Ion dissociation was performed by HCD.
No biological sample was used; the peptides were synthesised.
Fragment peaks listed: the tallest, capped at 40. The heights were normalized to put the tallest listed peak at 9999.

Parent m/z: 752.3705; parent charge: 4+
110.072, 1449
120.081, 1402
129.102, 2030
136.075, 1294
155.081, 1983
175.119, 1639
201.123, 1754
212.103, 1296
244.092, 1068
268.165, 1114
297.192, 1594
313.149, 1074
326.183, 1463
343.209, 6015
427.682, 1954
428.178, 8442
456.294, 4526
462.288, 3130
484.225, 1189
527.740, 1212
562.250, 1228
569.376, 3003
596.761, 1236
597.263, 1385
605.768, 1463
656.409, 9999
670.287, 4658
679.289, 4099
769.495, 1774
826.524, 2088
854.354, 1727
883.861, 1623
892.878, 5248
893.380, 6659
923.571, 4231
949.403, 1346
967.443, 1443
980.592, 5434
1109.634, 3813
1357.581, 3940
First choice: EGARGHMDLSSSEPSQDIEGPGLSILPAR, probability 99%
PTMs: none | Molecular formula: C125H204N38O46S | Monoisotopic mass: 3005.4513 Da | Explained intensity: 89% | Bond coverage: 15 of 28 | Precursor neutral mass: 3005.453 Da
Marked peaks: Imm-H (110.072) | internal-GP (155.081) | y1 (175.119) | internal-LS (201.123) | internal-GPG (212.103) | internal-QD (244.092) | internal-PGL (268.165) | internal-PSQ (313.149) | y3-NH3 (326.183) | y3 (343.209) | b8++ (427.682) | internal-PSQD (428.178) | y4 (456.294) | y9++ (462.288) | b9++ (484.225) | b10++ (527.740) | b11-H2O++ (562.250) | y5 (569.376) | b12-H2O++ (605.768) | y6 (656.409) | b13-H2O++ (670.287) | b13++ (679.289) | y7 (769.495) | y8 (826.524) | b8 (854.354) | b17++ (892.878) | b17++ isotope (893.380) | y9 (923.571) | b9 (967.443) | y10 (980.592) | y11 (1109.634) | b13 (1357.581)